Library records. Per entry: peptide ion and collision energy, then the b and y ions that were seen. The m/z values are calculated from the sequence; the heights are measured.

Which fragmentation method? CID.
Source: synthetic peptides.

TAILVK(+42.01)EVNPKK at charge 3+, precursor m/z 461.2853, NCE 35
173.092; 8 "b2"
286.176; 3 "b3"
399.260; 2 "b4"
442.764; 3 "y7(2+)"
492.298; 10 "y8(2+)"
548.840; 29 "y9(2+)"
605.382; 100 "y10(2+)"
640.900; 6 "y11(2+)"

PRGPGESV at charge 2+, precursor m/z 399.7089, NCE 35
118.086; 4 "y1"
205.118; 37 "y2"
233.132; 2 "b5(2+)"
254.161; 17 "b2"
297.653; 21 "b6(2+)"
311.183; 4 "b3"
341.169; 100 "b7(2+)"
391.182; 63 "y4"
408.235; 1 "b4"
465.257; 7 "b5"
488.235; 3 "y5"
545.257; 12 "y6"
594.299; 68 "b6"
681.331; 22 "b7"
701.358; 3 "y7"

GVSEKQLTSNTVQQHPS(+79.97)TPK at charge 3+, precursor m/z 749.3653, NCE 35
244.129; 39 "b3"
345.213; 6 "y3"
371.708; 6 "b7(2+)"
373.172; 31 "b4"
373.665; 8 "y6(2+)"
437.695; 6 "y7(2+)"
501.267; 14 "b5"
512.212; 22 "y4"
522.770; 11 "b10(2+)"
551.258; 19 "y9(2+)"
573.293; 42 "b11(2+)"
601.782; 22 "y10(2+)"
609.264; 100 "y5"
622.828; 17 "b12(2+)"
629.325; 25 "b6"
658.803; 25 "y11(2+)"
702.319; 42 "y12(2+)"
742.409; 8 "b7"
752.843; 6 "y13(2+)"
809.385; 14 "y14(2+)"
819.416; 86 "b15(2+)"
843.457; 31 "b8"
867.942; 22 "b16(2+)"
873.415; 8 "y15(2+)"
874.382; 19 "y7"
930.489; 14 "b9"
937.462; 25 "y16(2+)"
951.441; 6 "b17(2+)"
1001.965; 14 "b18(2+)"
1002.440; 33 "y8"
1044.532; 36 "b10"
1045.499; 33 "y18(2+)"
1095.034; 6 "y19(2+)"
1101.509; 14 "y9"
1145.580; 11 "b11"
1202.557; 6 "y10"
1244.648; 14 "b12"
1372.707; 3 "b13"
1500.765; 6 "b14"

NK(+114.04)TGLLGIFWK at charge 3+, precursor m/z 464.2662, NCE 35
147.113; 11 "y1"
240.634; 1 "y3(2+)"
258.132; 1 "b4(2+)"
297.176; 11 "y4(2+)"
314.674; 12 "b5(2+)"
325.687; 29 "y5(2+)"
333.192; 18 "y2"
357.188; 51 "b2"
371.216; 89 "b6(2+)"
382.229; 52 "y6(2+)"
399.727; 26 "b7(2+)"
438.771; 8 "y7(2+)"
456.269; 33 "b8(2+)"
458.236; 34 "b3"
480.261; 59 "y3"
515.257; 1 "b4"
517.805; 12 "y9(2+)"
529.803; 8 "b9(2+)"
593.345; 22 "y4"
622.843; 4 "b10(2+)"
628.341; 38 "b5"
638.874; 10 "y10(2+)"
650.366; 100 "y5"
741.425; 22 "b6"
763.450; 9 "y6"
798.447; 14 "b7"

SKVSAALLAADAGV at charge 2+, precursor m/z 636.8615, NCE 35
216.134; 4 "b2"
246.145; 5 "y3"
315.203; 7 "b3"
329.200; 10 "b7(2+)"
361.172; 7 "y4"
385.742; 8 "b8(2+)"
402.235; 4 "b4"
432.209; 19 "y5"
456.779; 5 "b10(2+)"
473.272; 14 "b5"
503.246; 67 "y6"
514.293; 8 "b11(2+)"
544.309; 23 "b6"
549.811; 11 "b12(2+)"
578.322; 55 "b13(2+)"
593.346; 6 "y13(2+)"
616.330; 48 "y7"
657.393; 42 "b7"
729.414; 20 "y8"
770.477; 100 "b8"
800.451; 13 "y9"
841.514; 40 "b9"
871.488; 6 "y10"
912.551; 25 "b10"
958.520; 5 "y11"
1027.578; 16 "b11"
1057.589; 9 "y12"
1098.615; 15 "b12"
1155.637; 4 "b13"

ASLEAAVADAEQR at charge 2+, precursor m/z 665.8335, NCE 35
272.160; 10 "b3"
303.178; 20 "y2"
401.203; 13 "b4"
430.217; 1 "y8(2+)"
465.736; 5 "y9(2+)"
472.240; 25 "b5"
530.257; 2 "y10(2+)"
543.277; 9 "b6"
586.799; 2 "y11(2+)"
618.284; 2 "y5"
630.315; 2 "y12(2+)"
642.346; 11 "b7"
713.383; 3 "b8"
828.410; 1 "b9"
859.427; 100 "y8"
930.464; 66 "y9"
1028.490; 16 "b11"
1156.548; 17 "b12"

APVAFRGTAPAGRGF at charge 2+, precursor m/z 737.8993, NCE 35
268.166; 13 "b3"
339.203; 8 "b4"
379.209; 3 "y3"
400.724; 5 "b8(2+)"
436.230; 10 "y4"
484.769; 3 "b10(2+)"
486.271; 6 "b5"
495.267; 4 "y10(2+)"
507.267; 3 "y5"
520.288; 2 "b11(2+)"
548.799; 1 "b12(2+)"
568.802; 7 "y11(2+)"
604.320; 59 "y6"
626.849; 100 "b13(2+)"
642.372; 46 "b6"
653.854; 4 "y13(2+)"
655.360; 51 "b14(2+)"
675.357; 22 "y7"
699.394; 11 "b7"
702.381; 11 "y14(2+)"
776.405; 12 "y8"
800.441; 18 "b8"
833.426; 88 "y9"
871.478; 62 "b9"
968.531; 11 "b10"
989.528; 2 "y10"
1039.568; 19 "b11"
1096.590; 12 "b12"
1207.633; 2 "y12"

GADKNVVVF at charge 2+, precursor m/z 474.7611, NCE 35
166.086; 33 "y1"
265.155; 42 "y2"
342.687; 13 "b7(2+)"
364.223; 5 "y3"
392.222; 71 "b8(2+)"
585.299; 11 "b6"
684.367; 79 "b7"
783.436; 100 "b8"
820.456; 2 "y7"

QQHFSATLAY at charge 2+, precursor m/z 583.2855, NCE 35
182.081; 25 "y1"
253.118; 17 "y2"
366.202; 7 "y3"
394.183; 2 "b3"
400.688; 2 "b7(2+)"
455.227; 3 "y8(2+)"
457.230; 42 "b8(2+)"
467.250; 5 "y4"
492.749; 100 "b9(2+)"
519.256; 1 "y9(2+)"
538.287; 7 "y5"
541.252; 5 "b4"
628.284; 5 "b5"
699.321; 7 "b6"
772.388; 1 "y7"
800.369; 8 "b7"
909.446; 1 "y8"
913.453; 23 "b8"
984.490; 19 "b9"

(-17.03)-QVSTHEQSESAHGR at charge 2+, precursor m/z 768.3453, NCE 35
232.140; 8 "y2"
369.199; 21 "y3"
440.236; 14 "y4"
440.693; 3 "b8(2+)"
500.726; 1 "y9(2+)"
527.268; 49 "y5"
536.246; 40 "b5"
569.255; 59 "y10(2+)"
619.779; 14 "y11(2+)"
652.779; 2 "b12(2+)"
656.311; 22 "y6"
663.295; 20 "y12(2+)"
665.289; 65 "b6"
681.289; 3 "b13(2+)"
712.829; 1 "y13(2+)"
743.343; 72 "y7"
793.348; 38 "b7"
871.402; 82 "y8"
880.380; 9 "b8"
1000.444; 100 "y9"
1009.422; 20 "b9"
1096.454; 8 "b10"
1137.503; 16 "y10"
1167.491; 7 "b11"
1304.550; 20 "b12"
1361.572; 6 "b13"

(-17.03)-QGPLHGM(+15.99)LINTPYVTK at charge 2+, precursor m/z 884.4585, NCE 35
248.160; 2 "y2"
266.114; 2 "b3"
347.229; 8 "y3"
510.292; 4 "y4"
516.257; 59 "b5"
530.766; 1 "b10(2+)"
573.278; 22 "b6"
581.290; 8 "b11(2+)"
607.345; 72 "y5"
626.834; 1 "y11(2+)"
629.816; 3 "b12(2+)"
695.363; 60 "y12(2+)"
708.393; 28 "y6"
711.348; 5 "b13(2+)"
720.313; 25 "b7"
751.905; 7 "y13(2+)"
800.432; 13 "y14(2+)"
811.406; 8 "b15(2+)"
822.436; 56 "y7"
828.943; 1 "y15(2+)"
833.397; 37 "b8"
935.520; 34 "y8"
946.482; 65 "b9"
1048.604; 26 "y9"
1060.524; 39 "b10"
1161.572; 54 "b11"
1195.639; 14 "y10"
1252.661; 100 "y11"
1389.719; 8 "y12"
1421.688; 17 "b13"
1502.804; 2 "y13"
1520.757; 27 "b14"
1621.804; 7 "b15"

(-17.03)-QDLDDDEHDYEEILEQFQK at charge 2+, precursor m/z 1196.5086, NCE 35
422.240; 20 "y3"
455.177; 4 "b4"
533.683; 14 "b9(2+)"
550.298; 30 "y4"
570.204; 6 "b5"
615.215; 2 "b10(2+)"
679.341; 50 "y5"
685.231; 10 "b6"
744.258; 8 "b12(2+)"
789.875; 34 "y12(2+)"
792.425; 89 "y6"
800.800; 4 "b13(2+)"
814.274; 7 "b7"
854.397; 23 "y13(2+)"
857.342; 7 "b14(2+)"
905.509; 48 "y7"
911.910; 32 "y14(2+)"
921.863; 4 "b15(2+)"
951.333; 39 "b8"
969.424; 69 "y15(2+)"
1026.937; 23 "y16(2+)"
1034.552; 59 "y8"
1059.427; 13 "b17(2+)"
1066.360; 95 "b9"
1083.479; 79 "y17(2+)"
1123.456; 8 "b18(2+)"
1140.993; 7 "y18(2+)"
1163.594; 82 "y9"
1229.423; 39 "b10"
1326.658; 75 "y10"
1358.465; 65 "b11"
1441.685; 79 "y11"
1487.508; 92 "b12"
1578.743; 38 "y12"
1600.592; 100 "b13"
1707.786; 9 "y13"
1713.676; 55 "b14"
1822.813; 3 "y14"
1842.719; 48 "b15"
1970.777; 22 "b16"

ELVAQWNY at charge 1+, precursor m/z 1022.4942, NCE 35
296.124; 4 "y2"
342.202; 5 "b3"
413.239; 8 "b4"
482.203; 32 "y3"
541.298; 41 "b5"
610.262; 29 "y4"
681.299; 49 "y5"
727.377; 100 "b6"
780.367; 35 "y6"
841.420; 85 "b7"
893.452; 2 "y7"